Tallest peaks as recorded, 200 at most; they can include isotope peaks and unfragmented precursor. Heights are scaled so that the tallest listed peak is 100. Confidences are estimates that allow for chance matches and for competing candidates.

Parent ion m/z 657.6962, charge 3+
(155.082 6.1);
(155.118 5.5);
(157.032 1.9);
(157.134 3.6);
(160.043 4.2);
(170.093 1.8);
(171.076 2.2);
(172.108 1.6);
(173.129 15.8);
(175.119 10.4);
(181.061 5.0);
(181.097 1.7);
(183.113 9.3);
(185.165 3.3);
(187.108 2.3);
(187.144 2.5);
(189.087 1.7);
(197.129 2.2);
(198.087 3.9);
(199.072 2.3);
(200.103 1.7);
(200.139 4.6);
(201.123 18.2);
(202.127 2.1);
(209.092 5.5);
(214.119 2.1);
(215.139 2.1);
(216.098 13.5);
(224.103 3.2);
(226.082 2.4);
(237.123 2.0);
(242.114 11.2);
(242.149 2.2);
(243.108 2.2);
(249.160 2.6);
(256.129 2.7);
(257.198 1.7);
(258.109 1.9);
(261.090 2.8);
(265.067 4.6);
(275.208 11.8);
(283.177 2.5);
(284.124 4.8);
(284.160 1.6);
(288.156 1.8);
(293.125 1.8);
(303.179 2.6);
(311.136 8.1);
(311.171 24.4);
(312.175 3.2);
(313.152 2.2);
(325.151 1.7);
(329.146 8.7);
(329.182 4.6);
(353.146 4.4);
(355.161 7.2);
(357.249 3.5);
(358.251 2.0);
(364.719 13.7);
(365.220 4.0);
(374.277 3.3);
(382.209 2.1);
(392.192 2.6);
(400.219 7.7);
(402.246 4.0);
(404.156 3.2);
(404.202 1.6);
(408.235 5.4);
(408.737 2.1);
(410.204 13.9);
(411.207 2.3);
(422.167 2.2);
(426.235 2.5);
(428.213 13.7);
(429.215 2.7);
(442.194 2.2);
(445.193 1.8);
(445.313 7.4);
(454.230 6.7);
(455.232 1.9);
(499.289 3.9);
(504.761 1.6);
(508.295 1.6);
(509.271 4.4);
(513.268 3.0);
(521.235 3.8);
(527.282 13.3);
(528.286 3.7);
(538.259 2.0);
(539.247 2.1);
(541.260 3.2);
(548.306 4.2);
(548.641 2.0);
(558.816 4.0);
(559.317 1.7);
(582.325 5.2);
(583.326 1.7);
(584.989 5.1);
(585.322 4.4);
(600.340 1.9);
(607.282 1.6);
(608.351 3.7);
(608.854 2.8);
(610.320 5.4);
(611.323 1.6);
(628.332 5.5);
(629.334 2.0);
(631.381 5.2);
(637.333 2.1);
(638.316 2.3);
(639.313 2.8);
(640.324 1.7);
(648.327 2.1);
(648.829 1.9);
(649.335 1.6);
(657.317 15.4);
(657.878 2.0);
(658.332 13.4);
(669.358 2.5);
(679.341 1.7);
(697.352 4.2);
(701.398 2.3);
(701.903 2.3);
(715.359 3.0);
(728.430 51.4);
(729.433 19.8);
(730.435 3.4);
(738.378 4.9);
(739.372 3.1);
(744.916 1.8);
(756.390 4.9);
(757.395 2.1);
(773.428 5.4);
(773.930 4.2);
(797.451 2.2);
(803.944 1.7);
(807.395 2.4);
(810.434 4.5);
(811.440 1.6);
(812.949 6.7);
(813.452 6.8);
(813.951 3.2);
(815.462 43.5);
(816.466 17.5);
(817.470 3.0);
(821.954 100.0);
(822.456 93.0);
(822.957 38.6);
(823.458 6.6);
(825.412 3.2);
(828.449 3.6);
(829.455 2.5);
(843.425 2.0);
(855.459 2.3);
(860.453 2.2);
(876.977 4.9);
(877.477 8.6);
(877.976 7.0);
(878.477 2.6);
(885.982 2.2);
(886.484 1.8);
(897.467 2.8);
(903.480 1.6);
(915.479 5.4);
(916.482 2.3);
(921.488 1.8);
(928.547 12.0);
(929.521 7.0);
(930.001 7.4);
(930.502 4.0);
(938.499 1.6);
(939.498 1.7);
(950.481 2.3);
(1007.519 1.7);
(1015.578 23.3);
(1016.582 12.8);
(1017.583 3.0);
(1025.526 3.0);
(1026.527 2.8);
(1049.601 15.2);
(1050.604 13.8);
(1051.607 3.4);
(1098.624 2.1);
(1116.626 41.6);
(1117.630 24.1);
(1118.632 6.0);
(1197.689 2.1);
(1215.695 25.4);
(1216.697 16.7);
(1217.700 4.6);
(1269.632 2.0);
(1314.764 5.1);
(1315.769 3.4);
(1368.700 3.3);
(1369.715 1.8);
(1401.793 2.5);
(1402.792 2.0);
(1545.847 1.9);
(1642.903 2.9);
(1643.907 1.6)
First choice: ISQPGSSVVTSLSPGEAVKK
Confidence in the match: almost certain
Close rivals: none
Molecular formula: C85H147N23O30 | Monoisotopic mass: 1970.0684 Da | Mass error: -0.8 ppm | Matched intensity: 73% | Cleavages seen: 16 of 19 | Source protein: Double-strand break repair protein MRE11 (MRE11, P49959) | Position in protein: 263-282 | Species: Homo sapiens
Explained peaks:
  155.082 internal-PG
  171.076 internal-TS-H2O
  173.129 a2
  183.113 b2-H2O
  187.108 internal-SV
  189.087 internal-TS
  198.087 internal-SQ-H2O
  201.123 b2
  202.127 b2 iso1
  216.098 internal-SQ
  224.103 internal-PGS-H2O
  242.114 internal-PGS
  257.198 y2-H2O
  258.109 internal-GEA
  275.208 y2
  284.124 internal-PGE
  288.156 internal-VTS
  311.171 b3-H2O
  312.175 b3-H2O iso1
  313.152 internal-SQP
  329.146 internal-PGSS
  329.182 b3
  355.161 internal-PGEA
  357.249 y3-NH3
  364.719 y7++
  365.220 y7++ iso1
  374.277 y3
  408.235 y8++
  408.737 y8++ iso1
  426.235 b4
  428.213 internal-PGSSV
  429.215 internal-PGSSV iso1
  445.313 y4
  454.230 internal-PGEAV
  455.232 internal-PGEAV iso1
  499.289 y10-H2O++
  508.295 y10++
  527.282 internal-PGSSVV
  528.286 internal-PGSSVV iso1
  548.306 y17+++
  548.641 y17+++ iso1
  558.816 y11++
  559.317 y11++ iso1
  582.325 internal-PGEAVK
  583.326 internal-PGEAVK iso1
  608.351 y12++
  608.854 y12++ iso1
  631.381 y6
  639.313 b7-H2O
  701.398 y14++
  701.903 y14++ iso1
  728.430 y7
  729.433 y7 iso1
  730.435 y7 iso2
  738.378 b8-H2O
  744.916 y15++
  756.390 b8
  757.395 b8 iso1
  773.428 y16++
  773.930 y16++ iso1
  797.451 y8-H2O
  812.949 y17-H2O++
  813.452 y17-H2O++ iso1
  813.951 y17-H2O++ iso2
  815.462 y8
  816.466 y8 iso1
  817.470 y8 iso2
  821.954 y17++
  822.456 y17++ iso1
  822.957 y17++ iso2
  823.458 y17++ iso3
  855.459 b9
  876.977 y18-H2O++
  877.477 y18-NH3++
  877.976 y18-NH3++ iso1
  878.477 y18-NH3++ iso2
  885.982 y18++
  886.484 y18++ iso1
  928.547 y9
  938.499 b10-H2O
  939.498 b10-H2O iso1
  1015.578 y10
  1016.582 y10 iso1
  1017.583 y10 iso2
  1025.526 b11-H2O
  1026.527 b11-H2O iso1
  1098.624 y11-H2O
  1116.626 y11
  1117.630 y11 iso1
  1118.632 y11 iso2
  1197.689 y12-H2O
  1215.695 y12
  1216.697 y12 iso1
  1217.700 y12 iso2
  1314.764 y13
  1315.769 y13 iso1
  1401.793 y14
  1402.792 y14 iso1
  1545.847 y16
  1642.903 y17
  1643.907 y17 iso1

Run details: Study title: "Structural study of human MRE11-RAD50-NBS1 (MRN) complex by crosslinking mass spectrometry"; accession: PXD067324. Taxonomy: Homo sapiens. Recorded for this sample: material: purified recombinant MRN complex with ATM and DNA; strain: Expi293F (expression host); treatment: BS3 crosslinking with 80 bp dsDNA, ATP and ATM; extract: in-gel trypsin digest. Proteins were cut into peptides with trypsin. Measurements were performed with Orbitrap Exploris 480 as the instrument. Fragments with a clear isotope pattern were recalculated as singly charged ions.